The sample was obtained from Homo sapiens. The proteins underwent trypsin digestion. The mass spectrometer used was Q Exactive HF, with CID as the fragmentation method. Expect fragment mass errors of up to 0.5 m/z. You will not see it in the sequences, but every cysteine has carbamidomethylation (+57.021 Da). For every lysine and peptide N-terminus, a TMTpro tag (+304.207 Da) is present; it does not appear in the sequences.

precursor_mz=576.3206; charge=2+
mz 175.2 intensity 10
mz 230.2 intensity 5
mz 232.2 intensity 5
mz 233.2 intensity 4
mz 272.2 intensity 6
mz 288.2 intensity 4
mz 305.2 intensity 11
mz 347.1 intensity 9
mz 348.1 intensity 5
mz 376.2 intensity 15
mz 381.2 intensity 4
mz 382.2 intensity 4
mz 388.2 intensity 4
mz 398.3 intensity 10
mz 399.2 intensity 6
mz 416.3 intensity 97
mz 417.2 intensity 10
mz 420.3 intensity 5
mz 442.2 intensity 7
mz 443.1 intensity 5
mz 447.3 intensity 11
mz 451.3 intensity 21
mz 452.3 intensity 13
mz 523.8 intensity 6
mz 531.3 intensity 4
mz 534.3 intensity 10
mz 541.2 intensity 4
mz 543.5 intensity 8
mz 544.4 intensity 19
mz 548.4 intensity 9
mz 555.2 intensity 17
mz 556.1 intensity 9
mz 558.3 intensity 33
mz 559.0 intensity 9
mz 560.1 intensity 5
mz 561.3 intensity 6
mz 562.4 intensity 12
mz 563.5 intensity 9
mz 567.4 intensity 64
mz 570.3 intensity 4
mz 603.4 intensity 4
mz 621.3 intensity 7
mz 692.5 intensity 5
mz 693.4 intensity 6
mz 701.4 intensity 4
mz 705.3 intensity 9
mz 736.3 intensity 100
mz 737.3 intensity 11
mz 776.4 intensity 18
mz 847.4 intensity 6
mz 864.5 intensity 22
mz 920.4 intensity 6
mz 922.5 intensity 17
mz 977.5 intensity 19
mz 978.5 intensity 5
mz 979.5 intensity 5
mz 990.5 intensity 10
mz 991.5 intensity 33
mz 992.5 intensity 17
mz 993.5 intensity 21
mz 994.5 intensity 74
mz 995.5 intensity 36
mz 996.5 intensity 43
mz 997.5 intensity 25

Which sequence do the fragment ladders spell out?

The precursor ion (m/z 576.3206, charge 2+) has a neutral mass of 1150.627 Da.

Beginning at water plus a proton (19.018), read the y ions from the C-terminus:
y1 175.2: +156.2 = R
y2 288.2: +113.0 = L/I
y3 416.3: +128.1 = Q
y4 531.3: +115.0 = D
y6 705.3: +174.0 = perhaps S + S
y7 776.4: +71.1 = A
Delta (MH+ - last y): 375.2 = A with the terminal +304.21

b series, read from the N-terminus, beginning at a proton (1.007):
b1 376.2: +375.2 = A with the terminal +304.21
b2 447.3: +71.1 = A
b3 534.3: +87.0 = S
b4 621.3: +87.0 = S
b5 736.3: +115.0 = D
b6 864.5: +128.2 = Q
b7 977.5: +113.0 = L/I
The whole peptide (MH+ - H2O) lies 156.1 above the last b ion, matching R

The matched sequence, AASSDQLR, has a theoretical mass of 1150.627 Da. Note that the steps do not separate L from I.

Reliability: very high, 99%
Peak annotations:
y1 175.2
y2 288.2
b1 376.2
y3-H2O 398.3
y3 416.3
y3 M+1 417.2
b2 447.3
y4 531.3
b3 534.3
p-H2O++ 567.4
b4-H2O 603.4
b4 621.3
y6 705.3
b5 736.3
b5 M+1 737.3
y7 776.4
b6-NH3 847.4
b6 864.5
b7 977.5
b7 M+1 978.5